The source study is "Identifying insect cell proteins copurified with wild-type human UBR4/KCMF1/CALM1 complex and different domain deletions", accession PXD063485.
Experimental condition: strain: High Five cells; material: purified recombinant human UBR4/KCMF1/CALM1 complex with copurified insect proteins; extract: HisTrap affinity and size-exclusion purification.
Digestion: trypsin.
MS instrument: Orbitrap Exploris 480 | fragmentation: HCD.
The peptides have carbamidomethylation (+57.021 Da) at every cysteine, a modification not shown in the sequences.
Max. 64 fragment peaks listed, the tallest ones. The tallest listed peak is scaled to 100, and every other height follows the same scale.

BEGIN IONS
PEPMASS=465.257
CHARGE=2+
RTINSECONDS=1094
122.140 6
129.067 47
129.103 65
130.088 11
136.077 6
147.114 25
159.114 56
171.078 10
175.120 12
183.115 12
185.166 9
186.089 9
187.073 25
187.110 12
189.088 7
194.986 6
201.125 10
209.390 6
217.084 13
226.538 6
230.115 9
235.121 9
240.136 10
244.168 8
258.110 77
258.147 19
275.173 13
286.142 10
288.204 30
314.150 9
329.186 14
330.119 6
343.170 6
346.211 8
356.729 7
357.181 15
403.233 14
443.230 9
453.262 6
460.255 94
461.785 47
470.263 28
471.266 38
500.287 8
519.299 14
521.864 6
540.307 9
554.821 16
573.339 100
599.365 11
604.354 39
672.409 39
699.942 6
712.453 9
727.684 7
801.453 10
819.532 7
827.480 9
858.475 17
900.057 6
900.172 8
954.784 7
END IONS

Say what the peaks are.
- y1, 147.114
- y2, 275.173
- y3, 346.211
- y4, 403.233
- y5, 460.255
- y6, 573.339
- y7, 672.409
- y8, 801.453
- y9, 858.475
- b2, 129.067
- b3, 258.110
- b4, 357.181
- b5, 470.263
- y1-H2O, 129.103
- y1-NH3, 130.088
- y2-NH3, 258.147
- y3-NH3, 329.186
- y5-NH3, 443.230
- a3, 230.115
- internal GGA, 186.089
- internal GE, 187.073
- internal GEV, 286.142
- internal GGAQ, 314.150

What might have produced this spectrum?
AGEVIGGAQK (0.99)

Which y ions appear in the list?
y1, y2, y3, y4, y5, y6, y7, y8 and y9.

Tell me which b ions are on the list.
b2, b3, b4 and b5.

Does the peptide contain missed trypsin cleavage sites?
Zero.